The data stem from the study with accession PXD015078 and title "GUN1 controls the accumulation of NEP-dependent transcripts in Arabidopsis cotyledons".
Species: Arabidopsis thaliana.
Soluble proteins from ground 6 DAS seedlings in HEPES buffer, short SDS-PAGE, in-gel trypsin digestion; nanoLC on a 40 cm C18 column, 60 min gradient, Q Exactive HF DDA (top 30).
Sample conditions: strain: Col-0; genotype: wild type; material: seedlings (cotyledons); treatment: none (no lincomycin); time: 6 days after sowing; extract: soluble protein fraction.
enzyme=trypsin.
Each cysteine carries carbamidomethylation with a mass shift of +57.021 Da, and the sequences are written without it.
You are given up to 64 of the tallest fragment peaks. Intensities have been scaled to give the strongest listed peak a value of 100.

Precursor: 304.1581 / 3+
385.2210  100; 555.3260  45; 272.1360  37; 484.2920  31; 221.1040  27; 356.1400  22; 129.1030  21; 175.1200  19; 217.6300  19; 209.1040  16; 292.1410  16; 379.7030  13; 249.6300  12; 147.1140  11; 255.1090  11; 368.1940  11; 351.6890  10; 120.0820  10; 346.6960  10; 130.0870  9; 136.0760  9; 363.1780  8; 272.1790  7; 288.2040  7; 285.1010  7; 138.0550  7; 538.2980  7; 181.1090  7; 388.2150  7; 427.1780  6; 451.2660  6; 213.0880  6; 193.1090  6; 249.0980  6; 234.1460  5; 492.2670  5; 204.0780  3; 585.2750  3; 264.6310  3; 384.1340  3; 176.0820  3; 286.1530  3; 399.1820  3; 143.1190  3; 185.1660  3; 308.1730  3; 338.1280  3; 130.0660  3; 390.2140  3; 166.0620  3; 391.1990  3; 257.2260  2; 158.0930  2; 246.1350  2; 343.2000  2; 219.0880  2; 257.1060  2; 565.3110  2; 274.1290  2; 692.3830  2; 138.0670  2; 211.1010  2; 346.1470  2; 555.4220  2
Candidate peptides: {"AM[Oxidation]HAVID[Dehydrated]R": "highly likely, 90%"}
PTMs: oxidation on M2 and dehydration on D7
Molecular formula: C38H63N13O11S
Error: +3.7 ppm
Organism: Arabidopsis thaliana
Residues the ladder does not order: A1-M2
Identified fragments:
  158.0930 y1-NH3
  175.1200 y1
  181.1090 int HA-CO
  209.1040 int HA
  255.1090 y2-NH3
  257.1060 int M[Oxidation]H-CO
  272.1360 y2
  285.1010 int M[Oxidation]H
  292.1410 b3-CH4SO
  308.1730 int HAV
  338.1280 b3-H2O
  346.6960 y6++
  356.1400 b3
  363.1780 b4-CH4SO
  368.1940 y3-NH3
  385.2210 y3
  399.1820 a4
  427.1780 b4
  484.2920 y4
  538.2980 y5-NH3
  555.3260 y5
  692.3830 y6